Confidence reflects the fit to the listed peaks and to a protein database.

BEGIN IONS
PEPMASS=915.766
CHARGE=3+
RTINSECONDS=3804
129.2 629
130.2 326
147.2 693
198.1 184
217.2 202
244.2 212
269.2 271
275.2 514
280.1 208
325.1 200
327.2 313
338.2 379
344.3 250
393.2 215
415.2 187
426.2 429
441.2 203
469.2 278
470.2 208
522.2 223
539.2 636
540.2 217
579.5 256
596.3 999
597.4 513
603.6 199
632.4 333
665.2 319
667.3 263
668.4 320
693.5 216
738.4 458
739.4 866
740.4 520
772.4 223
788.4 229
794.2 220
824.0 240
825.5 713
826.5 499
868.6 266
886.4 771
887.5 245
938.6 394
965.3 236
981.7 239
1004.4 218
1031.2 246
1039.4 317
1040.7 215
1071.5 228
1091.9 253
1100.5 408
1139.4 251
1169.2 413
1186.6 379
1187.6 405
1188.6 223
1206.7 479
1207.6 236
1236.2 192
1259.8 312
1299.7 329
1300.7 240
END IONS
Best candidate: SGAQAIHPGYGFLSENTEFAELC[Trioxidation]KK (0.90)
PTMs: trioxidation on C23
Chemical formula: C120H181N31O41S
Calculated monoisotopic mass: 2744.2752 Da
Matched intensity: 38%
Order not shown by the fragments: S1-Q4, I6-H7, P8-F12, S14-E18
Matched peaks: 147.2 [y1]; 275.2 [y2]; 426.2 [y3]; 539.2 [y4]; 668.4 [y5]; 739.4 [y6]; 886.4 [y7]; 344.3 [b4]; 415.2 [b5]; 665.2 [b7]; 1186.6 [b12]; 1299.7 [b13]; 1004.4 [b19++]; 1236.2 [b23++]; 522.2 [y4-NH3]; 198.1 [b3-H2O]; 327.2 [b4-NH3]; 1039.4 [b20++ or b11]; 540.2 [y4 isotope]; 740.4 [y6 isotope]; 887.5 [y7 isotope]; 1300.7 [b13 isotope]

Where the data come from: Organism: Xenopus laevis. Experimental condition: material: egg extract; extract: biotinylated H3.3 N-terminal tail peptide pull-down, streptavidin beads. Digest: trypsin. Peptides were fragmented with HCD and the spectra were recorded on Orbitrap Fusion. Fragment m/z values are accurate only to about 0.5.